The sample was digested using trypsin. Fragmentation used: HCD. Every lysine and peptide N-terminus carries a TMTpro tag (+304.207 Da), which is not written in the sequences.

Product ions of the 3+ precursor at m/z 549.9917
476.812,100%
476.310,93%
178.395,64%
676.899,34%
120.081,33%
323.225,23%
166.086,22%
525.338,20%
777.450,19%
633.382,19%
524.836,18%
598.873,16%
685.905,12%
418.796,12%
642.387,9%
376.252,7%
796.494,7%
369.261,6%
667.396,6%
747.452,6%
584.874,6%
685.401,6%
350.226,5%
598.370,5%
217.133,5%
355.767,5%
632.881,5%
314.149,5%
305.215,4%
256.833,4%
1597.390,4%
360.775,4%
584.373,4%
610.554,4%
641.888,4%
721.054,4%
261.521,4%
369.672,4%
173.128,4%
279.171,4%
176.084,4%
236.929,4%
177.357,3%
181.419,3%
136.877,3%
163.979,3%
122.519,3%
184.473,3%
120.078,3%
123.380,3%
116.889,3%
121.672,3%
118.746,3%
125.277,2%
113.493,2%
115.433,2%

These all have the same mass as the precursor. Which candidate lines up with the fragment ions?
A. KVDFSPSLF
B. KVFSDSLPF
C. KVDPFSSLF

Candidate C. The b and y ions that match come to 7 for A, 3 for B and 9 for C.

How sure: very high, 99%
Peaks accounted for: 166.09: y1, 279.17: y2, 369.26: b1++, 418.80: b2++, 476.31: b3++, 524.84: b4++, 598.37: b5++, 641.89: b6++, 685.40: b7++, 632.88: b6-H2O++, 120.08: immonium F, 305.22: intact tag, 476.81: b3++ isotope, 525.34: b4++ isotope